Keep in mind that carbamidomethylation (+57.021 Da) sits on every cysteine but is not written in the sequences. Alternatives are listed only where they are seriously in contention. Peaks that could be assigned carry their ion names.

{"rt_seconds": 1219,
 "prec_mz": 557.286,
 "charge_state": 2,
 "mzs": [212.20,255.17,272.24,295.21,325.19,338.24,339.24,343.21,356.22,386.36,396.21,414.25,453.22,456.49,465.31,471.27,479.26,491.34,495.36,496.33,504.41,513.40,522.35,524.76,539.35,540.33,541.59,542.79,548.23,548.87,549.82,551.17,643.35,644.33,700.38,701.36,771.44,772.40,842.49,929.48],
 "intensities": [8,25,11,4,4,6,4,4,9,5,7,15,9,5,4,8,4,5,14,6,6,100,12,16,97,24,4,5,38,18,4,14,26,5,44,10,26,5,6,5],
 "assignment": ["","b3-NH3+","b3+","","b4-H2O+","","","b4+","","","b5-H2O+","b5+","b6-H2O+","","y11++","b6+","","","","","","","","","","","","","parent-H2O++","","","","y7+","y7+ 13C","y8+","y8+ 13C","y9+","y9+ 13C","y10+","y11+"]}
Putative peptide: SPSAAGPSGGGLR
Est. probability: 0.99
Could also be: none found
PTMs: none | Formula: C45H76N16O17 | Intensity explained: 40% | Bond coverage: 5 of 12 | Protein: Sphingosine 1-phosphate receptor 5 (S1pr5, Q91X56) | Protein's organism: Mus musculus | Precursor neutral mass: 1112.557 Da

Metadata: Sample from Mus musculus. Proteolysis was carried out with trypsin. MS/MS on Orbitrap Fusion Lumos, fragmentation by CID. Fragment m/z values are accurate only to about 0.5.